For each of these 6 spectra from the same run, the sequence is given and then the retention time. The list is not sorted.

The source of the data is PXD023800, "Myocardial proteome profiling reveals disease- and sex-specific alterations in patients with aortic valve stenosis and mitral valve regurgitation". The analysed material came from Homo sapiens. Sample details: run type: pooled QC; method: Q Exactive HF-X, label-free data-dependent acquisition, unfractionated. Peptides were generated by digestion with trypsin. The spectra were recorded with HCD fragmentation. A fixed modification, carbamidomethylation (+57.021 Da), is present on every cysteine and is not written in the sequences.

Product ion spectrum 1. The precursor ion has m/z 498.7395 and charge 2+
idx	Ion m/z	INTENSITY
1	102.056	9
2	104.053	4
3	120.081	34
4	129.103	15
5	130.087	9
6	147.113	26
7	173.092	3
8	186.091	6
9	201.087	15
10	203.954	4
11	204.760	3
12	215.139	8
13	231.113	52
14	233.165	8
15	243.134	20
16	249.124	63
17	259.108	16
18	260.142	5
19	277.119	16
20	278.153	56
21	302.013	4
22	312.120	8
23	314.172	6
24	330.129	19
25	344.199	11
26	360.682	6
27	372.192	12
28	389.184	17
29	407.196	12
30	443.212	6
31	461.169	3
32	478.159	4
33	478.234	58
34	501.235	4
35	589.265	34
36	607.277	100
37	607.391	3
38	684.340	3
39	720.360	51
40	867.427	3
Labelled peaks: 102.056 a1, 104.053 Imm-M, 120.081 Imm-F, 129.103 y1-H2O, 130.087 y1-NH3, 147.113 y1, 173.092 internal EA-CO, 201.087 internal EA, 215.139 internal IE-CO, 243.134 internal IE, 249.124 a2, 259.108 b2-H2O, 260.142 y2-H2O, 277.119 b2, 278.153 y2, 312.120 internal EAE-H2O, 314.172 internal IEA, 330.129 internal EAE, 360.682 y6^2, 372.192 b3-H2O, 389.184 y3-H2O, 407.196 y3, 443.212 internal IEAE, 461.169 internal EAEM, 478.234 y4, 501.235 b4-H2O, 589.265 y5-H2O, 607.277 y5, 720.360 y6, 867.427 y7
Putative IDs:
- EFIEAEMK: 0.99
Eluted at 89.0 min

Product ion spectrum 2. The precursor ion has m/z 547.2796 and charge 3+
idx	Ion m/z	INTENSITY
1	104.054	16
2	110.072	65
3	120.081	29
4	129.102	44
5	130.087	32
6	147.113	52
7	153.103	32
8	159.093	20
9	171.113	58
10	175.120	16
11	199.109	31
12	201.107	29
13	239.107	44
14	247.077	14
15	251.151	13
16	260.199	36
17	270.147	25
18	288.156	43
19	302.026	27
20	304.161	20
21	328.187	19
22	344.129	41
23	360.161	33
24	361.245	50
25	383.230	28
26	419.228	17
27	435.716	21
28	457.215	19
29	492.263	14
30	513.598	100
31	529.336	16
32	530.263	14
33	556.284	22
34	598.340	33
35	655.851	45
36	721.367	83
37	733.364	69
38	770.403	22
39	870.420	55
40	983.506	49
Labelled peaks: 104.054 Imm-M, 110.072 Imm-H, 129.102 y1-H2O, 130.087 y1-NH3, 147.113 y1, 159.093 Imm-W, 171.113 a2, 199.109 b2, 247.077 internal MD, 251.151 internal LH, 288.156 y3-NH3, 328.187 internal DLV, 344.129 internal PMD, 360.161 internal MDL, 419.228 y4, 435.716 y7^2, 457.215 internal PMDL, 492.263 y8^2, 513.598 y13^3, 530.263 y5-NH3, 556.284 internal PMDLV, 598.340 y10^2, 655.851 y11^2, 721.367 y12^2, 733.364 y6, 770.403 b7, 870.420 y7, 983.506 y8
Putative IDs:
- TPMDLVLHWQNGTK: 0.99
Eluted at 169.6 min

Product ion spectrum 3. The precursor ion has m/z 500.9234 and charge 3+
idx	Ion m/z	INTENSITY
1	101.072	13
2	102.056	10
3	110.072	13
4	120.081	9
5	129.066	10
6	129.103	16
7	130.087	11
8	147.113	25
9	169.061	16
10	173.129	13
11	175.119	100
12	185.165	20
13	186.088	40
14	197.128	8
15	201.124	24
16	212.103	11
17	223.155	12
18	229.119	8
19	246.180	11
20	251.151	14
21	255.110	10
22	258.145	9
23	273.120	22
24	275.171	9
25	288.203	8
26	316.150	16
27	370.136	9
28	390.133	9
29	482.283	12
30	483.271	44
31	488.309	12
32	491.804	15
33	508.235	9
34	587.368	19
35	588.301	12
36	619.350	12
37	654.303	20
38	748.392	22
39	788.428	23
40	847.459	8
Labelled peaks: 101.072 Imm-Q, 102.056 Imm-E, 110.072 Imm-H, 129.103 y1-H2O, 130.087 y1-NH3, 147.113 y1, 223.155 a2, 246.180 y2, 251.151 b2, 255.110 internal GSQ-H2O, 273.120 internal GSQ, 390.133 internal EME, 488.309 y4, 508.235 b5-H2O, 619.350 y5, 654.303 b6, 748.392 y6, 847.459 y7
Putative IDs:
- HIMGSQVEMEIVK: 0.99
Eluted at 106.4 min

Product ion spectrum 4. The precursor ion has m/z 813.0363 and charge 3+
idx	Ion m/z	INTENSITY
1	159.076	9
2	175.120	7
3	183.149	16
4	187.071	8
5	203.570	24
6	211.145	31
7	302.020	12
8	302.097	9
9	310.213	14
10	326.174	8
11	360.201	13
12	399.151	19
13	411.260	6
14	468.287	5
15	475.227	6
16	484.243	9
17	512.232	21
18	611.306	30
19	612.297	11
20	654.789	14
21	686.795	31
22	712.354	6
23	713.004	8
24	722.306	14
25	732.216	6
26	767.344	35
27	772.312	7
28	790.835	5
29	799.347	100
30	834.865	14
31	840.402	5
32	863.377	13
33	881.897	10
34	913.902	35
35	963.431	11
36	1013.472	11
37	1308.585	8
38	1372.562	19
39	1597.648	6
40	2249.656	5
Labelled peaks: 159.076 a2, 175.120 y1, 183.149 internal PL-CO, 187.071 b2, 211.145 internal PL, 302.097 b3, 310.213 internal PLV, 326.174 internal DPL, 360.201 y3, 399.151 b4, 411.260 internal PLVT, 475.227 y4, 484.243 a5, 512.232 b5, 611.306 b6, 654.789 y11-CH4SO^2, 686.795 y11^2, 712.354 b7, 722.306 y12^2, 767.344 y14-CH4SO^2, 772.312 y6, 790.835 y14-NH3^2, 799.347 y14^2, 834.865 y15^2, 840.402 b9, 863.377 y16^2, 881.897 y17-CH4SO^2, 913.902 y17^2, 963.431 y18^2, 1013.472 y8, 1308.585 y11-CH4SO, 1372.562 y11
Putative IDs:
- DADPLVTGAPGAPM[Oxidation]DLQCHDANR: 0.99
Eluted at 123.6 min

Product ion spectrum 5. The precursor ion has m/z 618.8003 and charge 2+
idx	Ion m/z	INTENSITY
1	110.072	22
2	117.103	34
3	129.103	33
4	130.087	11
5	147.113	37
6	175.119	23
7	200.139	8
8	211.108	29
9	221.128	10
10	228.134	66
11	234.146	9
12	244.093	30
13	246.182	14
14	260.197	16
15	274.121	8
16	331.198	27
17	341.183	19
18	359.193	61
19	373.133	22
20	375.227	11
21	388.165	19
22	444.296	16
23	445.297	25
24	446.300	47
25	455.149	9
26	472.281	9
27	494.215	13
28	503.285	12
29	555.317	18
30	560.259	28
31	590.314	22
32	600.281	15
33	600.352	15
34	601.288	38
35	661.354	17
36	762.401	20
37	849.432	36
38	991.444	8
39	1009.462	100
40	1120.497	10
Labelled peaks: 129.103 y1-H2O, 130.087 y1-NH3, 147.113 y1, 200.139 a2, 211.108 b2-NH3, 228.134 b2, 246.182 y2, 375.227 y3, 388.165 b3, 503.285 y5, 560.259 y11-H2O^2, 590.314 y6, 661.354 y7, 762.401 y8, 849.432 y9, 1009.462 y10, 1120.497 y11-NH3
Putative IDs:
- VQCSTASGAEVK: 0.99
Eluted at 15.3 min

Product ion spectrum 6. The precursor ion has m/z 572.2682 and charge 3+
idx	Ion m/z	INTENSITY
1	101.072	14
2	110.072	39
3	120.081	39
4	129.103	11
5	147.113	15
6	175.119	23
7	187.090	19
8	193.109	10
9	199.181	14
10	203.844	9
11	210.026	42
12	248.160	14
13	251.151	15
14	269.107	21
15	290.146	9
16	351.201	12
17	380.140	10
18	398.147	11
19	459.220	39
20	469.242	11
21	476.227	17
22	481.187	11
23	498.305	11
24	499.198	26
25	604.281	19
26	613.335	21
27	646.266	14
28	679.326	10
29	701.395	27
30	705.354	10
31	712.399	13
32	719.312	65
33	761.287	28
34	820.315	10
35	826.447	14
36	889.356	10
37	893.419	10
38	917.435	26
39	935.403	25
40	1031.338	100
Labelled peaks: 101.072 Imm-Q, 110.072 Imm-H, 120.081 Imm-F, 129.103 y1-H2O, 147.113 y1, 248.160 y2, 269.107 b2, 380.140 b3-H2O, 398.147 b3, 469.242 y8-NH3^2, 481.187 b4-H2O, 498.305 y4, 499.198 b4, 613.335 y5, 646.266 b5, 712.399 y6, 761.287 b6, 826.447 y7, 889.356 b7
Putative IDs:
- HMETFDQNVDHITK: 0.99
Eluted at 72.3 min